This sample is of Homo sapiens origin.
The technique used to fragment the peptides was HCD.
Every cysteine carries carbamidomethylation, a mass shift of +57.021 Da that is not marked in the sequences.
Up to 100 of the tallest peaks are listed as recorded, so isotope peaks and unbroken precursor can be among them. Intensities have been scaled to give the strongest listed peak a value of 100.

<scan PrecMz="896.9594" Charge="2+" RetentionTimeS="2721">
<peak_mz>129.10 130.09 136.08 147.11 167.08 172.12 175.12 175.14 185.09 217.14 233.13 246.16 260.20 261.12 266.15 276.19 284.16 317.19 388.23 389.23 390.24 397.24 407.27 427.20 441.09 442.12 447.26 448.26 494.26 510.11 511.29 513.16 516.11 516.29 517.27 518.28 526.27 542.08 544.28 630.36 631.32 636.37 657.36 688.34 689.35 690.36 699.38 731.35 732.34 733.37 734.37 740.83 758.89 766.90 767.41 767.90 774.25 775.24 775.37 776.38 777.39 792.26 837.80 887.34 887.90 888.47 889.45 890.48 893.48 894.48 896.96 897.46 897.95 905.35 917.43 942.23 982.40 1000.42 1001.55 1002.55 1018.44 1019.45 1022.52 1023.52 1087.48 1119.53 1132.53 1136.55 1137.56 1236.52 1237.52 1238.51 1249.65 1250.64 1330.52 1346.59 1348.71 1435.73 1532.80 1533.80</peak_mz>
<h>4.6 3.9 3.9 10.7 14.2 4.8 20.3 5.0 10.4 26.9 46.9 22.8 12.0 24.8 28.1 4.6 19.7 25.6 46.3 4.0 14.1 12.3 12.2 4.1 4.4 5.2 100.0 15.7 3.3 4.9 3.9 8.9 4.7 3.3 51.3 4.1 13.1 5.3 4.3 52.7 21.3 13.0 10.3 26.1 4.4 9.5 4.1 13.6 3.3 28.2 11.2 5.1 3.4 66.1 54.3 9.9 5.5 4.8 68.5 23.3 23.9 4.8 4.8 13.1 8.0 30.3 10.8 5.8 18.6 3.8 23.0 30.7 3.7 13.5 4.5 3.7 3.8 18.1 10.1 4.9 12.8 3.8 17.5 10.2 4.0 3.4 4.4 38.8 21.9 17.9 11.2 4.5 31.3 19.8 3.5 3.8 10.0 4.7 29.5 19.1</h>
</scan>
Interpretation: PYPSVLNEEQTQFLK
Conf.: 99%
Elemental formula: C82H125N19O26
Intensity explained: 41%
Backbone bonds with an ion: 11 of 14
Organism: Homo sapiens
Neutral mass: 1791.904 Da
Order not shown by the fragments: P1-Y2, E9-Q10, T11-Q12
What each peak is: {"129.10": "y1-H2O", "130.09": "y1-NH3", "136.08": "imm Y", "147.11": "y1", "233.13": "a2", "260.20": "y2", "261.12": "b2", "266.15": "int PSV-H2O", "284.16": "int PSV", "390.24": "y3-NH3", "397.24": "int PSVL", "407.27": "y3", "427.20": "b4-H2O", "511.29": "int PSVLN", "516.29": "a5", "526.27": "b5-H2O", "544.28": "b5", "636.37": "y5", "657.36": "b6", "766.90": "y13++", "767.41": "y13++ iso1", "893.48": "y7", "894.48": "y7 iso1", "896.96": "prec++", "897.46": "prec++ iso1", "1022.52": "y8", "1023.52": "y8 iso1", "1119.53": "y9-NH3", "1136.55": "y9", "1137.56": "y9 iso1", "1249.65": "y10", "1250.64": "y10 iso1", "1348.71": "y11", "1435.73": "y12", "1532.80": "y13", "1533.80": "y13 iso1"}